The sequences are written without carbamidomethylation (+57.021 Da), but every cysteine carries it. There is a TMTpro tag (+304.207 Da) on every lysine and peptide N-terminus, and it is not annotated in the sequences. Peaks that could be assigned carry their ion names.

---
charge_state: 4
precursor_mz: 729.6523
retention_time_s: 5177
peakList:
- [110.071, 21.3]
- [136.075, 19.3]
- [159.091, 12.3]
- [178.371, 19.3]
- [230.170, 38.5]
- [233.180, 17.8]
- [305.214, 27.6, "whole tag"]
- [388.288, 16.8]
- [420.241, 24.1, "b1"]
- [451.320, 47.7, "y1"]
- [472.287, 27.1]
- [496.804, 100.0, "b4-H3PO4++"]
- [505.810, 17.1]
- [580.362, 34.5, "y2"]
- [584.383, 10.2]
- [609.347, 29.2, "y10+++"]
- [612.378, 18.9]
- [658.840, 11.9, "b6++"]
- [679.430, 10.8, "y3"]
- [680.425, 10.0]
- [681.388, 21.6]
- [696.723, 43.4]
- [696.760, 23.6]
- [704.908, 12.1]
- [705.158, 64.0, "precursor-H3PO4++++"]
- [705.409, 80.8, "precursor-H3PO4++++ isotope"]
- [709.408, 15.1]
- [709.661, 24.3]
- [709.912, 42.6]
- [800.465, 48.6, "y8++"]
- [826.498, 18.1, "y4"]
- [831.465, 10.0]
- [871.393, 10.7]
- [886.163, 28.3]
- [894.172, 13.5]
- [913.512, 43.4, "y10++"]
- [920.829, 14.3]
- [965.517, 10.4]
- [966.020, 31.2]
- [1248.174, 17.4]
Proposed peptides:
1. DKAS(+79.97)PEPEKDFVEK (confident, 99%)
Modified residues: phosphorylation on S4; Chemical formula: C103[13C]28H212N21[15N]8O41P; Calculated mass: 2914.5835 Da; Backbone bonds with an ion: 7 of 13; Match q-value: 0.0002; Species: Mus musculus; Precursor neutral mass: 2914.580 Da; Residues whose order the peaks leave open: K2-S4, P5-E6, P7-D10

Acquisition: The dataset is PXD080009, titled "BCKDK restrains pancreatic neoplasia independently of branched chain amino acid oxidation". The sample originates from Mus musculus. The sample: material: pancreas tissue; extract: phosphopeptide enrichment (Fe-NTA). The protease used was trypsin. Setup: Orbitrap Fusion Lumos, HCD.